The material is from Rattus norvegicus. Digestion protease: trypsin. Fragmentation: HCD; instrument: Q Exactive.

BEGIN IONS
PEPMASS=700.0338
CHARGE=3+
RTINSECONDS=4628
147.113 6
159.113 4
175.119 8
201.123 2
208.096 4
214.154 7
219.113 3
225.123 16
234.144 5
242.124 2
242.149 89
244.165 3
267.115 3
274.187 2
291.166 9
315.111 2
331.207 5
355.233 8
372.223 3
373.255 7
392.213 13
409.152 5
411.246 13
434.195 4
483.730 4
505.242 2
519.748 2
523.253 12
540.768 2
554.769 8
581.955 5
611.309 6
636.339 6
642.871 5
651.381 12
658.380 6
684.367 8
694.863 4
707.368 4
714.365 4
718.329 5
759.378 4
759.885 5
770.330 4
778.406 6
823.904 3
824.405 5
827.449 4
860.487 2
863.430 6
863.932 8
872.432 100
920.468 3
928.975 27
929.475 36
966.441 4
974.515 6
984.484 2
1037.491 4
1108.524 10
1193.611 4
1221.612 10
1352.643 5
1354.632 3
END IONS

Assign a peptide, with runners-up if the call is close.
LQIPEEEREPVAAIMTGSK
Match confidence: very strong, 99%
Other contenders: none

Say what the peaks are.
mz,ion
147.11,y1
234.14,y2
291.17,y3
392.21,y4
523.25,y5
636.34,y6
707.37,y7
778.41,y8
694.86,y13++
759.38,y14++
823.90,y15++
872.43,y16++
581.96,y16+++
928.98,y17++
242.15,b2
355.23,b3
1221.61,b10
611.31,b10++
505.24,y5-H2O
863.43,y16-H2O++
920.47,y17-NH3++
984.48,y18-NH3++
225.12,b2-NH3
214.15,a2
1193.61,a10
770.33,int PEEERE
759.89,y14++ 13C
824.41,y15++ 13C
863.93,y16-H2O++ 13C
929.48,y17++ 13C